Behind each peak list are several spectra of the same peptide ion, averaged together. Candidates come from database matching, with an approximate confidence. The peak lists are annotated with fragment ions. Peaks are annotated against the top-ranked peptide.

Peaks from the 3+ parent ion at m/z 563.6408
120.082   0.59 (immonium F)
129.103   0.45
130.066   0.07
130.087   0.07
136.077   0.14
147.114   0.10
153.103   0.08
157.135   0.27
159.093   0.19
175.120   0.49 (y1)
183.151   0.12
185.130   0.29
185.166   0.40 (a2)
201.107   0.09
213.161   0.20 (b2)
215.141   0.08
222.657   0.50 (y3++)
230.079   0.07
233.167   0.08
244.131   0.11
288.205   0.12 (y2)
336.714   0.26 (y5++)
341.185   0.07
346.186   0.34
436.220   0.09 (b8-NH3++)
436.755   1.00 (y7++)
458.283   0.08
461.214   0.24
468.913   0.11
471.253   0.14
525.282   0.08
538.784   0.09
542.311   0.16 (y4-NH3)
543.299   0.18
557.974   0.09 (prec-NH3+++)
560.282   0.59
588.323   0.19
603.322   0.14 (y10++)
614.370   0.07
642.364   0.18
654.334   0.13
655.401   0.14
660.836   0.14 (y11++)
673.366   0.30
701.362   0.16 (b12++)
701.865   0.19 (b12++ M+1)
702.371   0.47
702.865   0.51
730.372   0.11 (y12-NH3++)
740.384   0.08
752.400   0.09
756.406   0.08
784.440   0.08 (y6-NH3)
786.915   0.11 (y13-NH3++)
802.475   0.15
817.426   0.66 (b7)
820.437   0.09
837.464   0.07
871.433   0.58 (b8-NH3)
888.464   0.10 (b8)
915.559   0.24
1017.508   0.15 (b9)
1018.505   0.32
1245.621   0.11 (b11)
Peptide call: VLRDFADAELDRIR
How sure: 0.99
Alternatives: none
Calculated monoisotopic mass: 1687.9006 Da
Matched intensity: 47%
Backbone bonds with an ion: 9 of 13
Protein match: Ribonuclease G (rng, P0A9J0)
Species: Escherichia coli
Stretches of unproven order: V1-L2, F5-D7, L10-D11

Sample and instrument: Origin (species): Escherichia coli. Fragmentation technique: HCD.